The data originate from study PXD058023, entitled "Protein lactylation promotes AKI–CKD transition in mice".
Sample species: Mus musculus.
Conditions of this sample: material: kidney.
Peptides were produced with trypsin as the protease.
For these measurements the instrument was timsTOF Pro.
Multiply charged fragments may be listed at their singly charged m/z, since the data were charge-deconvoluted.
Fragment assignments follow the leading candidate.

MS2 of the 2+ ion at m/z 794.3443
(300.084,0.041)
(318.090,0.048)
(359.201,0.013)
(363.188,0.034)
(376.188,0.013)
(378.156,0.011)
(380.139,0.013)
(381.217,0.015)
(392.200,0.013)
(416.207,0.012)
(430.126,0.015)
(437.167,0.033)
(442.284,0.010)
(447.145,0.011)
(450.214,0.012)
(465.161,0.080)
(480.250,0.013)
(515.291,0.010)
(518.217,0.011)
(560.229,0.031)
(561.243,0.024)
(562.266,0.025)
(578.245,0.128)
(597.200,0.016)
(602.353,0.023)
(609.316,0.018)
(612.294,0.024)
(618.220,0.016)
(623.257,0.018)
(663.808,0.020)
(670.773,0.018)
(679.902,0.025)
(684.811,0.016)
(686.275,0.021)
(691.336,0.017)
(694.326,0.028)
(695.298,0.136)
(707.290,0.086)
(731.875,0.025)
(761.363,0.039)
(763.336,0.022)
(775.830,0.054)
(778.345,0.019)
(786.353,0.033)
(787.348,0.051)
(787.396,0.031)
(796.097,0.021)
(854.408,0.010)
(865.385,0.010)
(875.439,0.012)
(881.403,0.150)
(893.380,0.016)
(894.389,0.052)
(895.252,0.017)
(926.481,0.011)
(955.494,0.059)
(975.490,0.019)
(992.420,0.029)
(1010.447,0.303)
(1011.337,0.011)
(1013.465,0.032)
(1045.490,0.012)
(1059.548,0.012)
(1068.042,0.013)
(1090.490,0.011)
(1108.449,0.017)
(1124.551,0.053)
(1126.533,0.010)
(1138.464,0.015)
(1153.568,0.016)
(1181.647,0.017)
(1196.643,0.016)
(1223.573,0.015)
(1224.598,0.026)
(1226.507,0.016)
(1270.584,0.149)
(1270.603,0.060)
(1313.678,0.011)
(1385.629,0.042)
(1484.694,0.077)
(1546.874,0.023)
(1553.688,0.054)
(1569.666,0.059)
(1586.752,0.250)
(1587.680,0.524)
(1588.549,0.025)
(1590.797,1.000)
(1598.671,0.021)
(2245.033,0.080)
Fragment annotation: 363.188 -> y3 +TDK, 450.214 -> y4 +S, 695.298 -> y6 +NM, 881.403 -> y7 +K(cm), 1010.447 -> y8 +E, 562.266 -> y9²⁺ +L, 1270.603 -> y10 +F, 1385.629 -> y11 +D, 318.090 -> b3 +DSD, 465.161 -> b4 +F, 578.245 -> b5 +L, 707.290 -> b6 +E, 893.380 -> b7 +K(cm), 1138.464 -> b9 +NM, 992.420 -> y8-H2O, 684.811 -> y11-NH3²⁺, 300.084 -> b3-H2O, 447.145 -> b4-H2O, 560.229 -> b5-H2O, 437.167 -> a4, 1587.680 -> p, 376.188 -> int(DFL)
Rank 1: DSDFLEK(cm)NMSTDK - likely, 75%
Measured neutral mass: 1586.674 Da